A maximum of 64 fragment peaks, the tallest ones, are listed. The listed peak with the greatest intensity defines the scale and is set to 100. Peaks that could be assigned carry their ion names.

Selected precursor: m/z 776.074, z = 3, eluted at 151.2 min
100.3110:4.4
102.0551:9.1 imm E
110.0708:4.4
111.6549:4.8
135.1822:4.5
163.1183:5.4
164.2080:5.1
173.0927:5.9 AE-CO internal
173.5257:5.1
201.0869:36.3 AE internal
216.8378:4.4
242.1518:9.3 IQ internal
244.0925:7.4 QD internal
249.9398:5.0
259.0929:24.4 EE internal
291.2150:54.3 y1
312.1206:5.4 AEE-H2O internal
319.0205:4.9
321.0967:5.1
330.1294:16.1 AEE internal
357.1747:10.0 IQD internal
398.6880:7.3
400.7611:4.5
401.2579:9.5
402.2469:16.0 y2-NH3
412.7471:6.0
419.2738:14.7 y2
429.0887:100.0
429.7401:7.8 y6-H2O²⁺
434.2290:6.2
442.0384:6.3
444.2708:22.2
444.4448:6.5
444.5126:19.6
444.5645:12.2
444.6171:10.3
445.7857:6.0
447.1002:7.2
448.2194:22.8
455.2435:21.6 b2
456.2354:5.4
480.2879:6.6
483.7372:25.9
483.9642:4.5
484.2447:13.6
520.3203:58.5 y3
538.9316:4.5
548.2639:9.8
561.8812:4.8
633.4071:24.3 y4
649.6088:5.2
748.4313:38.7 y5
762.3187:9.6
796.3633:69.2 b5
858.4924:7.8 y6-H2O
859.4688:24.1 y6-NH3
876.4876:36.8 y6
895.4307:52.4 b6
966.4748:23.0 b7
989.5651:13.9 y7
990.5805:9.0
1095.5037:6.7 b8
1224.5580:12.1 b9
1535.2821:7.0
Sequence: [iTRAQ4plex]-FYPEDVAEELIQDITQK[iTRAQ4plex] 99%
Mods: an iTRAQ 4-plex tag on the N-terminus and an iTRAQ 4-plex tag on K17 | Intensity explained: 60% | Cleavages seen: 13 of 16 | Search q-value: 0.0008 | Species: Homo sapiens | Stretches of unproven order: F1-Y2, P3-D5

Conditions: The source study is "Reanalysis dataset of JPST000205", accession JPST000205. Species sampled: Homo sapiens. Conditions of this sample: strain: HCT116; material: cells; health: colorectal cancer; itraq mix: metastatic clone (116, 117) vs non-metastatic parent clone (114, 115). Enzymatic digestion was performed using trypsin. For these measurements the instrument was LTQ Orbitrap Velos.